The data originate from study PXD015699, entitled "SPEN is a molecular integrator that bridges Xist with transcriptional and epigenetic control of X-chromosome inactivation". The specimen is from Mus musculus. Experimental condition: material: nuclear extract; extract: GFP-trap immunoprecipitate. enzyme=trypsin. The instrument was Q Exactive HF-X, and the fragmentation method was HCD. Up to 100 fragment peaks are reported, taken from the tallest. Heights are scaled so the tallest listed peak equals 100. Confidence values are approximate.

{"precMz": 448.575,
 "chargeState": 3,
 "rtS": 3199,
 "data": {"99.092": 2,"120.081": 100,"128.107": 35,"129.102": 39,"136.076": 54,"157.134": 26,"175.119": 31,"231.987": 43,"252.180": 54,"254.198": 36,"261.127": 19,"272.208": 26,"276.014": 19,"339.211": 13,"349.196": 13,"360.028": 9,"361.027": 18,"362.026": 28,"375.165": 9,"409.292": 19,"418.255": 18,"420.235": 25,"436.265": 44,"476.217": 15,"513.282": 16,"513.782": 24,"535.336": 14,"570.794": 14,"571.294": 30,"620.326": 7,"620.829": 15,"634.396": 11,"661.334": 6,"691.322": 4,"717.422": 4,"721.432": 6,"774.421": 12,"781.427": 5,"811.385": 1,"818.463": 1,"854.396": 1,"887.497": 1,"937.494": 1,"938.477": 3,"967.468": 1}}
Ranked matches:
#1 IM(+15.99)NTFSVVPSPK(+8.01) - 99%
Monoisotopic mass: 1342.7046 Da
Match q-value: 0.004
Measured neutral mass: 1342.703 Da
Fragment annotation:
- 120.081: imm F
- 252.180: y2
- 261.127: b2
- 339.211: y3
- 375.165: b3
- 418.255: y4-H2O
- 436.265: y4
- 476.217: b4
- 535.336: y5
- 634.396: y6
- 721.432: y7